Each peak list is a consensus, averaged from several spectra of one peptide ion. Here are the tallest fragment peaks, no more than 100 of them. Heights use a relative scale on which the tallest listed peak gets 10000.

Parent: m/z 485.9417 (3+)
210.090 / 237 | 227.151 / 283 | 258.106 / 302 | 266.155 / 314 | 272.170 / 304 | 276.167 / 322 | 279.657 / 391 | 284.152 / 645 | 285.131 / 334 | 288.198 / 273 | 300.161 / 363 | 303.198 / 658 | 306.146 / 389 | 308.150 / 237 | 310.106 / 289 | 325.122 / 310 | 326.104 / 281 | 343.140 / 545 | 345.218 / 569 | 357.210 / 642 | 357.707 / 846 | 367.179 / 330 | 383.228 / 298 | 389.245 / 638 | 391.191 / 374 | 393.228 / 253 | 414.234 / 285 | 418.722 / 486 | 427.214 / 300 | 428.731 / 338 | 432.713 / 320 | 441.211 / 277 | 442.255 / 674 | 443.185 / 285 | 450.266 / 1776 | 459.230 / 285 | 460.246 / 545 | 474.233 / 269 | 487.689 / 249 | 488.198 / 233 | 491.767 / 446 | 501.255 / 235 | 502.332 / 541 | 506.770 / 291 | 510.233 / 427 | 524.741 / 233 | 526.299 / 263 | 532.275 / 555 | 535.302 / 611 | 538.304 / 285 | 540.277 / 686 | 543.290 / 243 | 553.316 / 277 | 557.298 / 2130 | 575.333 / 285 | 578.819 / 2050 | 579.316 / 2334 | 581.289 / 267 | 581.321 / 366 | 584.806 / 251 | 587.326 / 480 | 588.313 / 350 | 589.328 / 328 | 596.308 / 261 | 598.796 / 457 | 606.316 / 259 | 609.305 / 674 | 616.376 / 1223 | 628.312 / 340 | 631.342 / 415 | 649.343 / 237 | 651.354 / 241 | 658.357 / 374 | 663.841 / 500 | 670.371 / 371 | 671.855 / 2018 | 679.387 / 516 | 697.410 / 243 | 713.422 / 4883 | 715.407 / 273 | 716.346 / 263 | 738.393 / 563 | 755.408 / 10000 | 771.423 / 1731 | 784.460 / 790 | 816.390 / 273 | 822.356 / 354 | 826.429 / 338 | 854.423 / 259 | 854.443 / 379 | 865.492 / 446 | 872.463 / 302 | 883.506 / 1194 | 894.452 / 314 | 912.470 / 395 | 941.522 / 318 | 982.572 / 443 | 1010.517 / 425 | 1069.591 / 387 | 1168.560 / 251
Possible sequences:
1. LWSSVKPAHFGVK (99%)
Elemental formula: C70H106N18O16
Share of listed intensity explained: 42%
Cleavages seen: 10 of 12
Stretches of unproven order: G11-K13
Peaks accounted for: 303.20 -> y3, 450.27 -> y4, 587.33 -> y5, 658.36 -> y6, 755.41 -> y7, 883.51 -> y8, 442.26 -> y8^2, 982.57 -> y9, 1069.59 -> y10, 535.30 -> y10^2, 357.21 -> y10^3, 578.82 -> y11^2, 671.86 -> y12^2, 300.16 -> b2, 474.23 -> b4, 738.39 -> y7-NH3, 526.30 -> y10-H2O^2, 272.17 -> a2, 441.21 -> HFGV internal, 510.23 -> PAHFG internal, 609.31 -> PAHFGV internal, 579.32 -> y11^2 isotope

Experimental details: The analysed material came from Zea mays. Precursors were fragmented using CID.